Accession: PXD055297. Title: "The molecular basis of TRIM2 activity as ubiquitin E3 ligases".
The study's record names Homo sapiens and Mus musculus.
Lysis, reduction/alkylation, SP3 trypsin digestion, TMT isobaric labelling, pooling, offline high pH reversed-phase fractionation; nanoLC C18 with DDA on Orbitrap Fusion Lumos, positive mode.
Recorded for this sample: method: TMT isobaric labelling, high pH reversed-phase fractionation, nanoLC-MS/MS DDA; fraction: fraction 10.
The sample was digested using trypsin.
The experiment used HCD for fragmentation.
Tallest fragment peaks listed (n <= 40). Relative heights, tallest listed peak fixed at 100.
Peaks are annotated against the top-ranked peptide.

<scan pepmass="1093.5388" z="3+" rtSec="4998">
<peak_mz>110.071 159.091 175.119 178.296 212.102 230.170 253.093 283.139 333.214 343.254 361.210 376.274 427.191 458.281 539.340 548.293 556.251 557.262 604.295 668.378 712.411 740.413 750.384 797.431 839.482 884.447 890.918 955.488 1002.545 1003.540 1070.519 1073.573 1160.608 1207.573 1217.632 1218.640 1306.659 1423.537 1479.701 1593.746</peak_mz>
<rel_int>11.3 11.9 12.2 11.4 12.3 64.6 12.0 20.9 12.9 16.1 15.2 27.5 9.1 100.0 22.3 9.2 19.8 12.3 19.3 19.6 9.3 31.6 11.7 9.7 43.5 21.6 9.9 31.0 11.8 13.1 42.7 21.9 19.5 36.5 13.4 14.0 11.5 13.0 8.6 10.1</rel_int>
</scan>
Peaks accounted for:
376.274 → y1
539.340 → y2
668.378 → y3
797.431 → y4
884.447 → y5
955.488 → y6
1070.519 → y7
1207.573 → y8
604.295 → y8^2
1306.659 → y9
1593.746 → y12
343.254 → b1
458.281 → b2
740.413 → b5
839.482 → b6
1002.545 → b7
1073.573 → b8
1160.608 → b9
1217.632 → b10
212.102 → int. PN
253.093 → int. HD
283.139 → int. PGQ
110.071 → Imm-H
159.091 → Imm-W
230.170 → tag ion
1003.540 → b7 isotope
1218.640 → b10 isotope
Assignment: [+229.1629]-LDPGQVYASGPNAWDTAVHDASEEYK[+229.1629] (0.99)
Theoretical neutral mass: 3277.5933 Da
Mass error: +0.4 ppm
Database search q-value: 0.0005
Taxon: Mus musculus
Neutral mass: 3277.595 Da
Residues the ladder does not order: P3-Q5, P11-W14, D15-A17